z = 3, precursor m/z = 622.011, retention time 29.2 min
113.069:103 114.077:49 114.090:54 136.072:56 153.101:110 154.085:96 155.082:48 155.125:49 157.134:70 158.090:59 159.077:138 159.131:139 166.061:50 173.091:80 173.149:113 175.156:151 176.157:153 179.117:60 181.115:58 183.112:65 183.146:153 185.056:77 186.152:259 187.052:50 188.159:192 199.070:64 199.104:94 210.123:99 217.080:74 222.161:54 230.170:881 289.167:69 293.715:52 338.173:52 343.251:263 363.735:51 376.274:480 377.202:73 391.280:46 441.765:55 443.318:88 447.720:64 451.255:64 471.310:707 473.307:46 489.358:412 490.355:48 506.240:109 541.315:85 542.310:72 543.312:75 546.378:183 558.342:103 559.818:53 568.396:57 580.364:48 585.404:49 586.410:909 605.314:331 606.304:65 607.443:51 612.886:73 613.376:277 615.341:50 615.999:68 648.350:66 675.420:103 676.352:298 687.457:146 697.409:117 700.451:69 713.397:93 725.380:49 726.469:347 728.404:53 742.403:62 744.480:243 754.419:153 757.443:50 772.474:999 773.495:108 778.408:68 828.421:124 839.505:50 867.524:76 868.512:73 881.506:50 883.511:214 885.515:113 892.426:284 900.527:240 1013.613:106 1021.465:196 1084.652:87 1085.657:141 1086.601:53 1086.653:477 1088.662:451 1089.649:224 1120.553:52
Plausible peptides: {"[+229.1629]-M[+15.9949]EVATDEVGTPIK[+229.1629]": 0.99}
Modifications: a TMT 6/10/11-plex tag on the N-terminus, oxidation on M1 and a TMT 6/10/11-plex tag on K13
Theoretical neutral mass: 1863.0065 Da
Share of listed intensity explained: 33%
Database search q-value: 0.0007
Protein match: inorganic diphosphatase (HaLaN_27691, A0A6A0A8P7)
Position in protein: 98-110
Explained peaks: y1+ at 376.274 | y2+ at 489.358 | y3+ at 586.410 | y4+ at 687.457 | y5+ at 744.480 | b1+ at 377.202 | b3+ at 605.314 | b4+ at 676.352 | b6+ at 892.426 | b7+ at 1021.465 | y3-H2O+ at 568.396 | y5-H2O+ at 726.469 | y5-H2O++ at 363.735 | b3-CH4SO+ at 541.315 | b5-CH4SO+ at 713.397 | parent-H2O+++ at 615.999 | intact tag at 230.170

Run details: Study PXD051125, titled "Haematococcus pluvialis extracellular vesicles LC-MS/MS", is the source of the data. The study profiles the proteins of extracellular vesicles isolated from the culture medium of the microalga Haematococcus pluvialis at three growth stages (green vegetative motile, green nonmotile, red nonmotile cyst), grown under high light and sodium acetate stress. Two biological replicates per stage were TMT-labelled, pooled, and fractionated by HPLC before LC-MS/MS. Conditions of this sample: organism: Haematococcus pluvialis; material: extracellular vesicles from culture medium; treatment: high light (350 µmol/m2/s) and sodium acetate (45 mM) stress; extract: exosome protein extraction kit, tryptic peptides; method: TMT labelling, HPLC fractionation, LC-MS/MS. enzyme=trypsin.